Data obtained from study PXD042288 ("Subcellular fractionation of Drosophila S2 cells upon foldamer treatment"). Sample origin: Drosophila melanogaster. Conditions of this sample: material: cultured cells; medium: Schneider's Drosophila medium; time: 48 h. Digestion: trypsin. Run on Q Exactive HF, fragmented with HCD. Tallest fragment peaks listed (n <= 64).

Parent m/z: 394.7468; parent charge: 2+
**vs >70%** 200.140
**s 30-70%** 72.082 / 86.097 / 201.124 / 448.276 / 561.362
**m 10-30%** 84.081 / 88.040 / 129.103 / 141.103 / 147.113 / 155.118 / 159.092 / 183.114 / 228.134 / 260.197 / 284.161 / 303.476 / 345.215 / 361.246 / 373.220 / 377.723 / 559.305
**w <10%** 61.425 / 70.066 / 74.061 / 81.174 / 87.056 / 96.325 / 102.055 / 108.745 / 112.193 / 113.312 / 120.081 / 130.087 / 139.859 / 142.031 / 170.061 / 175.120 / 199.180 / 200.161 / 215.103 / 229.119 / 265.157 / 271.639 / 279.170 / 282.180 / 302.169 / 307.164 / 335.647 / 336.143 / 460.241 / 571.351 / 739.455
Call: NILSTLK
P(correct): 95%
Calculated monoisotopic mass: 787.4804 Da
Error: -1.7 ppm
Explained intensity: 58%
Precursor neutral mass: 787.479 Da
Order taken from the database: N1-I2
Assigned peaks: 147.113: y1; 260.197: y2; 361.246: y3; 448.276: y4; 561.362: y5; 228.134: b2; 129.103: y1-H2O; 130.087: y1-NH3; 87.056: a1; 200.140: a2; 183.114: internal-LS-H2O; 201.124: internal-LS; 284.161: internal-LST-H2O; 302.169: internal-LST; 74.061: T immonium; 84.081: K-NH3 immonium; 86.097: L/I immonium